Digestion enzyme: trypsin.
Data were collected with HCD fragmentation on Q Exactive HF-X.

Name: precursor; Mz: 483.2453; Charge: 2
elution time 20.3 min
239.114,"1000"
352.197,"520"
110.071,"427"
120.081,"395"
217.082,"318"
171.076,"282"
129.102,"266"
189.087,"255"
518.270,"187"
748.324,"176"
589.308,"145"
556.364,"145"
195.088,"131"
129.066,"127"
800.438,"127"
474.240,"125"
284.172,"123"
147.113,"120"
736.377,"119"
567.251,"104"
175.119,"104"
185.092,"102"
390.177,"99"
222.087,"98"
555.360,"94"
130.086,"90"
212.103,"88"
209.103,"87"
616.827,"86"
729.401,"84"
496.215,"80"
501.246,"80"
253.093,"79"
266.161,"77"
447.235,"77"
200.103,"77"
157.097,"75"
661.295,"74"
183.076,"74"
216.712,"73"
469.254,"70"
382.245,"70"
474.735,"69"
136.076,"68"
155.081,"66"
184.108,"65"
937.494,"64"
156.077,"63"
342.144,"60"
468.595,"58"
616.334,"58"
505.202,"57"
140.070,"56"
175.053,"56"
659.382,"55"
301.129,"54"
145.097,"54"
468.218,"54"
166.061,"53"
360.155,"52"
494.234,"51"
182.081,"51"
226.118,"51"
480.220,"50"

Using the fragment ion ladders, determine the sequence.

The precursor ion (m/z 483.2453, charge 2+) has a neutral mass of 964.476 Da.

y series, read from the C-terminus, beginning at water plus a proton (19.018):
y1 147.113: +128.095 = K
y2 284.172: +137.059 = H
y3 447.235: +163.063 = Y
y4 518.270: +71.035 = A
y5 589.308: +71.038 = A
y6 736.377: +147.069 = F
From the last y ion up to MH+: 229.11 = perhaps Q + T (order unknown)

Sequence with mass gaps: [229.11 Da]FAAYHK.

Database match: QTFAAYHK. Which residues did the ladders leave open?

The gap of 229.11 is QT, calculated 229.106.
Total: 964.477 Da calculated, 964.476 Da from the precursor.

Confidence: firm
Marked peaks:
110.071 → H immonium
120.081 → F immonium
129.102 → y1-H2O
130.086 → y1-NH3
136.076 → Y immonium
147.113 → y1
212.103 → b2-H2O
266.161 → y2-H2O
284.172 → y2
360.155 → b3-NH3
447.235 → y3
474.240 → p-H2O²⁺
474.735 → p-NH3²⁺
501.246 → b5-H2O
518.270 → y4
589.308 → y5
736.377 → y6